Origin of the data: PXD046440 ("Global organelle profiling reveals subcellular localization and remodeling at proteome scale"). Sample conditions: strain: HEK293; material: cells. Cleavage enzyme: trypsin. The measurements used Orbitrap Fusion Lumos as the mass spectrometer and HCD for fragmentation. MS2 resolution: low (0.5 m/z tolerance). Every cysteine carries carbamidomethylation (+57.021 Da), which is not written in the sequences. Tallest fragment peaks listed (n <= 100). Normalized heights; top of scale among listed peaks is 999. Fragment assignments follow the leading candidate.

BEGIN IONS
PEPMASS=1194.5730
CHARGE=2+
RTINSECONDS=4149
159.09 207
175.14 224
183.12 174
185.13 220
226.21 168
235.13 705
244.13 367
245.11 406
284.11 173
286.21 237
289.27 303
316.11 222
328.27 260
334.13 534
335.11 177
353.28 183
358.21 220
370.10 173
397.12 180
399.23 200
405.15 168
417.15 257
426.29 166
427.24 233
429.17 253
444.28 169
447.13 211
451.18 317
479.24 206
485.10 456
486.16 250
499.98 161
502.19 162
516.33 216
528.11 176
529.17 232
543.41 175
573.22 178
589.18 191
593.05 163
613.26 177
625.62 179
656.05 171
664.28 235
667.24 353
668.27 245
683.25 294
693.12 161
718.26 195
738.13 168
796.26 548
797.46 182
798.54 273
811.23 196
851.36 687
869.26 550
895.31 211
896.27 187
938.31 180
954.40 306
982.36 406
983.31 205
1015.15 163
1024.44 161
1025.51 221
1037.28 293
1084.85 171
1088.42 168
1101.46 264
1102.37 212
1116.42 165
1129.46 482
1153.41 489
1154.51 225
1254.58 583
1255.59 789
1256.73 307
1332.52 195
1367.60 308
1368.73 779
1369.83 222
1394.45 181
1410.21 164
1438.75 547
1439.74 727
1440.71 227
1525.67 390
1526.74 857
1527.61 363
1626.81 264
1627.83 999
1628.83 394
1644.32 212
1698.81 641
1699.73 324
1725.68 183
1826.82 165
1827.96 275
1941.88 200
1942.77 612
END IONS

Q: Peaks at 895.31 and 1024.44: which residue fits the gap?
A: Gap 129.13: glutamate (E), residue mass 129.04.

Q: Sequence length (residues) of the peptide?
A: Residue count: 21.

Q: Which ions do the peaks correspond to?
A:
235.13  b2
1254.58  y10
796.26  y6
1438.75  y12
334.13  b3
1153.41  y9
1525.67  y13
667.24  y5
451.18  y3
1367.60  y11
1626.81  y14
429.17  b4-H2O
1154.51  y9 iso1
175.14  y1
316.11  b3-H2O
447.13  b4
895.31  y7
1941.88  y17
1826.82  y16
1116.42  b11-H2O
1024.44  y8

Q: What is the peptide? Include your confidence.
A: YAVLDEATSALTEEVESELYR (0.99)

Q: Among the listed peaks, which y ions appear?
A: y1, y3, y5, y6, y7, y8, y9, y10, y11, y12, y13, y14, y16 and y17.

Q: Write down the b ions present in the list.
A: b2, b3 and b4.